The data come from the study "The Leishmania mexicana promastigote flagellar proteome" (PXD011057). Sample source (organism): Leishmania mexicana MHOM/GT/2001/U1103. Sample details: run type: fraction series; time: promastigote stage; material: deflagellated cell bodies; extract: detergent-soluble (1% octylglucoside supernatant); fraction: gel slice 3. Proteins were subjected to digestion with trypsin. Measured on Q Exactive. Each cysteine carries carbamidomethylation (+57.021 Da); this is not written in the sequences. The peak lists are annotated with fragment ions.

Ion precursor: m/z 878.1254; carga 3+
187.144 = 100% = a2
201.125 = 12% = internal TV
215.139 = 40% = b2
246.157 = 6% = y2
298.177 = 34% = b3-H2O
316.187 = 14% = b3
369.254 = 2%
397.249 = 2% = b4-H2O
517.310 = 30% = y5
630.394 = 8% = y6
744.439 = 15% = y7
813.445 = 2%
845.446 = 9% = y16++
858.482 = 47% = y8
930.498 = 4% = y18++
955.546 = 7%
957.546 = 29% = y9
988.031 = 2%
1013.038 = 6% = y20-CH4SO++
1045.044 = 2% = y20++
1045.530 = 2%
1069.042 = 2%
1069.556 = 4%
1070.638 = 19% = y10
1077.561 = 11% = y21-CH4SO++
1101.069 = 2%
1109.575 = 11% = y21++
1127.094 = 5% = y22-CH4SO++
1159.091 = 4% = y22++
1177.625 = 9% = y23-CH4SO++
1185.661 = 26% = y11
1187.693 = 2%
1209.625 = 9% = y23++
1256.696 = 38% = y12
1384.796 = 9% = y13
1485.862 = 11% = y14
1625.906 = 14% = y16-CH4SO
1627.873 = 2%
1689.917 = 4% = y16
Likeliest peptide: TLTVEDNGIGM[Oxidation]TKADLVNNLGTIAR (0.99)
Modifications: oxidation on M11
Explained intensity: 95%
Bond coverage: 17 of 24
Precursor neutral mass: 2631.354 Da
Residues the ladder does not order: T1-L2, D6-N7, G8-I9, G10-M11, G21-I23, A24-R25